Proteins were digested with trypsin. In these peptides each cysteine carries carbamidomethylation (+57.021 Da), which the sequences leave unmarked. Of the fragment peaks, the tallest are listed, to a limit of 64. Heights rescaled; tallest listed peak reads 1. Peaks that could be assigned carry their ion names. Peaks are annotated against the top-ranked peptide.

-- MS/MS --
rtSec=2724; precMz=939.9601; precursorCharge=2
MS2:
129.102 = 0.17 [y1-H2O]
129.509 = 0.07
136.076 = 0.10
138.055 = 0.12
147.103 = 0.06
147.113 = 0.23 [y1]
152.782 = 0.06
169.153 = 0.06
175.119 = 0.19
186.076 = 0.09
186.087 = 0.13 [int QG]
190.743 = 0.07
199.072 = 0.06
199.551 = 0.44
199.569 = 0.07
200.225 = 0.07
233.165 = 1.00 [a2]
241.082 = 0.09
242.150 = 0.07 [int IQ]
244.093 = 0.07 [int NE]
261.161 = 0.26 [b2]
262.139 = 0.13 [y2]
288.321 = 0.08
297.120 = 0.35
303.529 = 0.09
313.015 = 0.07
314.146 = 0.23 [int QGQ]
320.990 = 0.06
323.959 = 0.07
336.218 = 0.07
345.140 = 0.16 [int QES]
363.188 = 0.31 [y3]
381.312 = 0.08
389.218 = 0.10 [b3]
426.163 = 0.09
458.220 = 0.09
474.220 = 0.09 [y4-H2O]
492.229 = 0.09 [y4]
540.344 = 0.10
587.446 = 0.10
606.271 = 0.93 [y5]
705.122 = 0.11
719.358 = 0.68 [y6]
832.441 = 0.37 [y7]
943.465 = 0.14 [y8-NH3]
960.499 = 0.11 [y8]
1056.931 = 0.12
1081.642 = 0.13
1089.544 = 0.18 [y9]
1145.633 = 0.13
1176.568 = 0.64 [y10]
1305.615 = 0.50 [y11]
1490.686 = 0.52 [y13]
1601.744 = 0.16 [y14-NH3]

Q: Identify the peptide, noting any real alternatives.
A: FIQGQESEQLLNETDK [99%]

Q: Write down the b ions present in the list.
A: b2 and b3.

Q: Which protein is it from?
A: O-acyltransferase (Membrane bound) domain containing protein, putative (G4M1H9), residues 188 to 203.

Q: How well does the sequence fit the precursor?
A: That is an error of +2.6 ppm, since the calculated m/z is 939.9576.